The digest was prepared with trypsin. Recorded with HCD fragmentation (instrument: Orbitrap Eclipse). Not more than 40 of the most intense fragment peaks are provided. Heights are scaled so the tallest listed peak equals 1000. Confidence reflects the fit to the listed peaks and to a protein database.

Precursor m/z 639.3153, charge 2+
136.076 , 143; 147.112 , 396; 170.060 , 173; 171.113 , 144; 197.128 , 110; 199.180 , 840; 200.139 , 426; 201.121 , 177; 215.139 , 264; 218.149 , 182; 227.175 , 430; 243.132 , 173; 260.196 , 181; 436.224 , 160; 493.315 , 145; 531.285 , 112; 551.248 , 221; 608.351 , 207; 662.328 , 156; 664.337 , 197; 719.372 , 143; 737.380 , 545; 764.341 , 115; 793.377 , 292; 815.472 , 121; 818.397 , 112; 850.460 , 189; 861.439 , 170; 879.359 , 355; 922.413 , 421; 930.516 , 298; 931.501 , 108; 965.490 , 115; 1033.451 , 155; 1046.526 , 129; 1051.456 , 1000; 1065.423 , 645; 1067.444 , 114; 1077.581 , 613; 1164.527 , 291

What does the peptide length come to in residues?
11 residues.

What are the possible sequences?
ILEEELDSMAK
Match confidence: almost certain

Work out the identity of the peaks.
y1 147.112
a2 199.180
y2-H2O 200.139
y2-NH3 201.121
internal LE-CO 215.139
y2 218.149
b2 227.175
internal LE 243.132
y4 436.224
y5 551.248
y6 664.337
y7 793.377
y8 922.413
y9-H2O 1033.451
y9 1051.456
y10 1164.527

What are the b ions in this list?
b2.

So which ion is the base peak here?
The ion at m/z 1051.456 is y9, corresponding to the last 9 residues (EEELDSMAK), charge 1+.

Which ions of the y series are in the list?
y1, y2, y4, y5, y6, y7, y8, y9 and y10.